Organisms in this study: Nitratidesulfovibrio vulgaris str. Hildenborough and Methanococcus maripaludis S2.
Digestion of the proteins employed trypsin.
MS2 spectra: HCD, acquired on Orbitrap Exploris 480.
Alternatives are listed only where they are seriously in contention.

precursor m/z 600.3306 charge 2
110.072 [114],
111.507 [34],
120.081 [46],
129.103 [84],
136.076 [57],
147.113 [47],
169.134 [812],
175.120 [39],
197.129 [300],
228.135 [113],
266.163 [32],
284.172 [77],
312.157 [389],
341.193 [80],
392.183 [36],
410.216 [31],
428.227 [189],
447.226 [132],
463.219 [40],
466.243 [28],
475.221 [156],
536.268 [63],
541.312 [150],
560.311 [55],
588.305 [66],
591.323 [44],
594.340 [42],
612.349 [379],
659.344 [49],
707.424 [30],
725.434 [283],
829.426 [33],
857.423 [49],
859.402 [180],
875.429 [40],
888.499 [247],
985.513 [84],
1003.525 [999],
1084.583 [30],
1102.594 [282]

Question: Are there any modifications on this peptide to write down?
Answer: No, none.

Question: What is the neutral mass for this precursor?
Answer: Result 1198.647 Da; calc: (m/z − 1.00728) × 2.

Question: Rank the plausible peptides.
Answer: PVDYLALSGHK [99%]

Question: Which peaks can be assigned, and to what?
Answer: 110.072 -> H immonium | 129.103 -> y1-H2O | 136.076 -> Y immonium | 147.113 -> y1 | 169.134 -> a2 | 197.129 -> b2 | 266.163 -> y2-H2O | 284.172 -> y2 | 312.157 -> b3 | 341.193 -> y3 | 392.183 -> internal-DYL | 410.216 -> y4-H2O | 428.227 -> y4 | 447.226 -> a4 | 463.219 -> internal-DYLA | 475.221 -> b4 | 541.312 -> y5 | 560.311 -> a5 | 588.305 -> b5 | 591.323 -> prec-H2O 2+ | 594.340 -> y6-H2O | 612.349 -> y6 | 659.344 -> b6 | 707.424 -> y7-H2O | 725.434 -> y7 | 888.499 -> y8 | 985.513 -> y9-H2O | 1003.525 -> y9 | 1084.583 -> y10-H2O | 1102.594 -> y10

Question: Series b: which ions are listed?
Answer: b2, b3, b4, b5 and b6.

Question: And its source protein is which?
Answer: Cysteine desulfurase (DVU_0664, Q72EB4, Nitratidesulfovibrio vulgaris), residues 191 to 201.

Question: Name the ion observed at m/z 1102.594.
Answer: The peak at m/z 1102.594 is y10: the last 10 residues (VDYLALSGHK), charge 1+.

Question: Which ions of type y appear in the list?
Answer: y1, y2, y3, y4, y5, y6, y7, y8, y9 and y10.